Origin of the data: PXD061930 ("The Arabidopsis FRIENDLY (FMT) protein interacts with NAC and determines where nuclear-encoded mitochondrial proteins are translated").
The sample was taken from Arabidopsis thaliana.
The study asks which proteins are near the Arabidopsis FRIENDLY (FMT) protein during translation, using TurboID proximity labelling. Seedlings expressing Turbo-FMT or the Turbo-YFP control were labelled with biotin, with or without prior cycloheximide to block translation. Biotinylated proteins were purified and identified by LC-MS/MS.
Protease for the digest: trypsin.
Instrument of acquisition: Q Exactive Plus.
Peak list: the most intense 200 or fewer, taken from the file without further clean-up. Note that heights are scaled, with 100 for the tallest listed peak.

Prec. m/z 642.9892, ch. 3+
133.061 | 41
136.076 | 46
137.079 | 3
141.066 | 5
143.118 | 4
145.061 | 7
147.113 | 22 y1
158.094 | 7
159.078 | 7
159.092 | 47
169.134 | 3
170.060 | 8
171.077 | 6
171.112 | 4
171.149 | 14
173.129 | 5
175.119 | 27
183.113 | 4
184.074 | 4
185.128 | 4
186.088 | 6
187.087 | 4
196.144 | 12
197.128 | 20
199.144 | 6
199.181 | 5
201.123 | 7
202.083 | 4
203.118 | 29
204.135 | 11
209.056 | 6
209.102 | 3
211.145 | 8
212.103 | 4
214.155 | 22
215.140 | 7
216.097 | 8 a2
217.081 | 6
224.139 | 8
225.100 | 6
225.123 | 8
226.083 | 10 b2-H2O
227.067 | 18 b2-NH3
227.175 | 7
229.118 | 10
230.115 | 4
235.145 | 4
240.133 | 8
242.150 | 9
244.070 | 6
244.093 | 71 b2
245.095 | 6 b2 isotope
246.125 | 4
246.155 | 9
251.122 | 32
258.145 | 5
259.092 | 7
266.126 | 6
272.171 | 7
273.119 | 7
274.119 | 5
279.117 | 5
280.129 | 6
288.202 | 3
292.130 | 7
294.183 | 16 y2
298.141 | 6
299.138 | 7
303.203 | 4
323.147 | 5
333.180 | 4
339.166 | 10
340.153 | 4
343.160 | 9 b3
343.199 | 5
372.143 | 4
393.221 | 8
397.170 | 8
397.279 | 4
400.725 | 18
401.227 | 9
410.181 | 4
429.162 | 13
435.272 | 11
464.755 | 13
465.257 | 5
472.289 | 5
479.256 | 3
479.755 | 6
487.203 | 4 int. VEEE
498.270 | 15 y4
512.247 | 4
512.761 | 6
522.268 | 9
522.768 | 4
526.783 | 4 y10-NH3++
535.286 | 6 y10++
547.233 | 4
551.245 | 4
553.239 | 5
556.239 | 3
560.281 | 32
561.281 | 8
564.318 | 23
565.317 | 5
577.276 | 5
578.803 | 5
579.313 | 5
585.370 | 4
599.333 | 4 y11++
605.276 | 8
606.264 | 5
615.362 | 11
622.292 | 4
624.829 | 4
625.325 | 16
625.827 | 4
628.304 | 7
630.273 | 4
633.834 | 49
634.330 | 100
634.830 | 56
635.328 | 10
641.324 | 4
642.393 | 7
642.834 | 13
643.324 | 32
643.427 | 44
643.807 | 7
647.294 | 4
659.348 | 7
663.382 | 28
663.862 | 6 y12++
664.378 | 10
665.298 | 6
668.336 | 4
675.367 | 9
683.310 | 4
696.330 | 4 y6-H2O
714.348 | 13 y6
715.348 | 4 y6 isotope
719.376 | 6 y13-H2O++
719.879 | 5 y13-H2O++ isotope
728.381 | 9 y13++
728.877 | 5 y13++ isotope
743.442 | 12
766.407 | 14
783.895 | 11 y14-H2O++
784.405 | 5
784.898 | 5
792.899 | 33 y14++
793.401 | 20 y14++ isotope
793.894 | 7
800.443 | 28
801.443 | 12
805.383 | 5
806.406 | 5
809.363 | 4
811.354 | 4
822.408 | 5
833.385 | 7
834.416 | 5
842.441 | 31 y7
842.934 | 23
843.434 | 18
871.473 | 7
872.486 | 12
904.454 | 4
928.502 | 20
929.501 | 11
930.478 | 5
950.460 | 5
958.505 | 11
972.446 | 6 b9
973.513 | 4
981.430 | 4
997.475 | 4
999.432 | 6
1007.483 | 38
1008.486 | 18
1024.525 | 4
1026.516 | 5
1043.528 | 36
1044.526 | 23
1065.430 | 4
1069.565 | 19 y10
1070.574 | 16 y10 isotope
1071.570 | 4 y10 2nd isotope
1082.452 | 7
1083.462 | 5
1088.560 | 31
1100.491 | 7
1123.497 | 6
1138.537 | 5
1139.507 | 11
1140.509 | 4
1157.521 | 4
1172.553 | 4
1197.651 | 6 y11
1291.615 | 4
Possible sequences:
* DQVEEEKGGLKTDGFFK	secure
Mods: none
Molecular formula: C85H131N21O30
Calculated monoisotopic mass: 1925.9371 Da
Precursor neutral mass: 1925.946 Da
Order not fixed by the main ion series: D1-Q2, T12-D13, G14-F15
Another precursor seems to contribute: FMGGSMGSVVGEK, 2+, precursor 643.30. Ions: 279.12: b2, 333.18: y3, 675.37: y7, 806.41: y8, 950.46: y10, 1007.48: y11